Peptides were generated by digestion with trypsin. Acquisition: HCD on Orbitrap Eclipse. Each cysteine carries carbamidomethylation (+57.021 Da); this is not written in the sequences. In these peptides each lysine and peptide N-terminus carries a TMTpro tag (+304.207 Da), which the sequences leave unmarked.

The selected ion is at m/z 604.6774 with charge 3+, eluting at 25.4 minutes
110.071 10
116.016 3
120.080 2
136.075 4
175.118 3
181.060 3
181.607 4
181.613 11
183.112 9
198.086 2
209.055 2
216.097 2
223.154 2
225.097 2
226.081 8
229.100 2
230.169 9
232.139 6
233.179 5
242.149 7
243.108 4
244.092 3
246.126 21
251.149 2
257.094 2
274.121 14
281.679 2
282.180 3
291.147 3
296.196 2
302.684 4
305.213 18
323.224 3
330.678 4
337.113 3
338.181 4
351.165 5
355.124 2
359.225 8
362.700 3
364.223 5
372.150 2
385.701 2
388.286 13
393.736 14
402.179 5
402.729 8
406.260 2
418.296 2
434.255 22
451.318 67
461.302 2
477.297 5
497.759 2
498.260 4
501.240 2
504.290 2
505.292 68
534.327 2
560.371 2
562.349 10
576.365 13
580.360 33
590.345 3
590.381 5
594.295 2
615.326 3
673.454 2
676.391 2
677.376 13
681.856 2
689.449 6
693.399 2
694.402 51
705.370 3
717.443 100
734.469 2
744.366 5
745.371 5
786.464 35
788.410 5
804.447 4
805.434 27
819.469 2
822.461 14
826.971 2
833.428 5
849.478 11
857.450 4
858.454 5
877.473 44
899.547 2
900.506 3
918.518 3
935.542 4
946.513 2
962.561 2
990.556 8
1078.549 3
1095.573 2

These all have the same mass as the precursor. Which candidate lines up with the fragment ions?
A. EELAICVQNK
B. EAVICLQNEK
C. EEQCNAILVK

B

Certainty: almost certain, 99%
Annotated peaks: 216.097 is internal NE-CO, 226.081 is internal NE-H2O, 242.149 is internal LQ, 243.108 is internal QN, 244.092 is internal NE, 246.126 is internal IC-CO, 274.121 is internal IC, 281.679 is y2-H2O(2+), 305.213 is cleaved tag, 372.150 is internal QNE, 402.179 is internal CLQ, 402.729 is y4-H2O(2+), 406.260 is a1, 434.255 is b1, 451.318 is y1, 477.297 is a2, 505.292 is b2, 562.349 is y2-H2O, 576.365 is a3, 580.360 is y2, 676.391 is y3-H2O, 677.376 is y3-NH3, 689.449 is a4, 694.402 is y3, 717.443 is b4, 804.447 is y4-H2O, 805.434 is y4-NH3, 822.461 is y4, 849.478 is a5, 877.473 is b5, 918.518 is y5-NH3, 935.542 is y5, 962.561 is a6, 990.556 is b6, 1078.549 is y6-NH3, 1095.573 is y6